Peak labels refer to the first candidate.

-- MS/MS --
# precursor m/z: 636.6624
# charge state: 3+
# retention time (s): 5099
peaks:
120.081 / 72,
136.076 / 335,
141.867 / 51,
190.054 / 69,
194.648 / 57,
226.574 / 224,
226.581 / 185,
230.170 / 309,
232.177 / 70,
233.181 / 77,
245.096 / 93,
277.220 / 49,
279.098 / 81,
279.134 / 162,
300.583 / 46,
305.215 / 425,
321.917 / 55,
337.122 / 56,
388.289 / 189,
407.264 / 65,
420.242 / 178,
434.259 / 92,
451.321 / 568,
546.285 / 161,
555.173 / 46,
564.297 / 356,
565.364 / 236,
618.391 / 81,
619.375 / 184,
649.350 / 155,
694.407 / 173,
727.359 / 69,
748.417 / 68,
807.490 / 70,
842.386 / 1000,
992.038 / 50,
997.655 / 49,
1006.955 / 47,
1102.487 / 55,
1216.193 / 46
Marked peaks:
451.321 y1
565.364 y2
694.407 y3
807.490 y4
420.242 b1
564.297 b3
727.359 b4
842.386 b5
546.285 b3-H2O
279.098 internal YD
136.076 imm(Y)
305.215 whole tag
Best hit: (tmtpro)-DGSYDMQIENK(tmtpro)
Estimated confidence: secure, 99%
Modifications: a TMTpro tag on the N-terminus and a TMTpro tag on K11
Chemical formula: C69[13C]14H132N16[15N]4O28S
Calculated mass: 1906.9592 Da
Precursor mass error: +3.2 ppm
Explained intensity: 57%
From protein: Methylcrotonoyl-CoA carboxylase subunit alpha, mitochondrial (Mccc1, Q5I0C3)
Residues: 567-577
Measured neutral mass: 1906.965 Da
Residues the ladder does not order: G2-S3, M6-Q7

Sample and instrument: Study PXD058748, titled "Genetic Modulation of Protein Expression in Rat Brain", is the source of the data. Taxonomy: Rattus norvegicus. The sample: material: whole brain. The proteins had been digested by trypsin. Setup: Orbitrap Fusion, HCD.